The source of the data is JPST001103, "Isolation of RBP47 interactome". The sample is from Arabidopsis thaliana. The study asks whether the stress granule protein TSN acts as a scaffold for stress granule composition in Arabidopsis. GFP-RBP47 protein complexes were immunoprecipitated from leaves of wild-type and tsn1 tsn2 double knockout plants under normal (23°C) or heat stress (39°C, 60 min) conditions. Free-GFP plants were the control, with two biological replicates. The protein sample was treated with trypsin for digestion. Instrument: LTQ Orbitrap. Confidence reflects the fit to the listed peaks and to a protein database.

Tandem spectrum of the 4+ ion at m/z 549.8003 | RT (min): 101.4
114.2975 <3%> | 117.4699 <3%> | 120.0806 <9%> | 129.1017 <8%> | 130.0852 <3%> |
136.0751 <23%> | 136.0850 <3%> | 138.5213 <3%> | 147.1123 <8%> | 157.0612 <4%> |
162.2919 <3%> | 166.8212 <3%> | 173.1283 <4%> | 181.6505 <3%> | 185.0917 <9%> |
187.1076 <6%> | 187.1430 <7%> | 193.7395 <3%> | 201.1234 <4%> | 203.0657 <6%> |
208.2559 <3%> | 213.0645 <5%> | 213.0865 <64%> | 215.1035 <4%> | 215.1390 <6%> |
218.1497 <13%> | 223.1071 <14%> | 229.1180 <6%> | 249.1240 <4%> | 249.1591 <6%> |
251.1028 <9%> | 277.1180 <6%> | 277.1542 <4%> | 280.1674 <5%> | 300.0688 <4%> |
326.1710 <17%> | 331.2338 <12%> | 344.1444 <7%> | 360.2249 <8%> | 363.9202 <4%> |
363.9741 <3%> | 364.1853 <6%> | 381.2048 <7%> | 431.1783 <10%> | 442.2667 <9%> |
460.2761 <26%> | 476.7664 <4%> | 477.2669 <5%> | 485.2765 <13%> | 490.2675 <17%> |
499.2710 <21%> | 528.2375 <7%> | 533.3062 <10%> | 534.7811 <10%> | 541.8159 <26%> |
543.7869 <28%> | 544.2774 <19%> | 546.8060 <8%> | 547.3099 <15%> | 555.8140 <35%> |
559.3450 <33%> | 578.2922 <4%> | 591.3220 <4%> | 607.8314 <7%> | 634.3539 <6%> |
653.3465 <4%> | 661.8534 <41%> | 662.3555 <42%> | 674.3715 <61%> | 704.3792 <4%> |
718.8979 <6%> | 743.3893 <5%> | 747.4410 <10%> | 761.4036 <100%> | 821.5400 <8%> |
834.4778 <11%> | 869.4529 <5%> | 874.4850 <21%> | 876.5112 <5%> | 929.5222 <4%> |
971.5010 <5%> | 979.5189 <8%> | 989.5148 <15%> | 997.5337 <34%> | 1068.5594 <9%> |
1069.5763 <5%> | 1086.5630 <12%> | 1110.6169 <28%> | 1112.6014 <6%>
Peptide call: KKFETLSYLPDLSDVELAK
Probability correct: 99%
PTMs: none
Elemental formula: C101H162N22O32
Calculated monoisotopic mass: 2195.1726 Da
Precursor mass error: -0.2 ppm
Matched intensity: 81%
Cleavages seen: 16 of 18
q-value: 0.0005
Observed mass: 2195.172 Da
Explained peaks: 120.0806 immonium F; 129.1017 b2^2; 130.0852 y1-NH3; 136.0751 immonium Y; 147.1123 y1; 185.0917 int PD-CO; 187.1076 int DV-CO; 187.1430 int TL-CO; 201.1234 y2-NH3; 203.0657 int SD; 213.0865 int PD; 215.1035 int DV; 215.1390 int TL; 218.1497 y2; 223.1071 int SY-CO; 229.1180 int DL; 249.1240 int FE-CO; 249.1591 int YL-CO; 251.1028 int SY; 277.1180 int FE; 277.1542 int YL; 326.1710 int LPD; 331.2338 y3; 344.1444 int DVE; 364.1853 int LSY; 381.2048 y7^2; 431.1783 int DLSD; 442.2667 y4-H2O; 460.2761 y4; 477.2669 int LSYL; 490.2675 b8-H2O^2; 499.2710 b8^2; 533.3062 b4; 534.7811 y10-H2O^2; 543.7869 y10^2; 546.8060 b9-H2O^2; 555.8140 b9^2; 559.3450 y5; 591.3220 y11-H2O^2; 634.3539 b5; 661.8534 b11^2; 662.3555 b11^2 isotope; 674.3715 y6; 743.3893 y7-H2O; 747.4410 b6; 761.4036 y7; 834.4778 b7; 874.4850 y8; 971.5010 y9-H2O; 979.5189 b8-H2O; 989.5148 y9; 997.5337 b8; 1068.5594 y10-H2O; 1086.5630 y10; 1110.6169 b9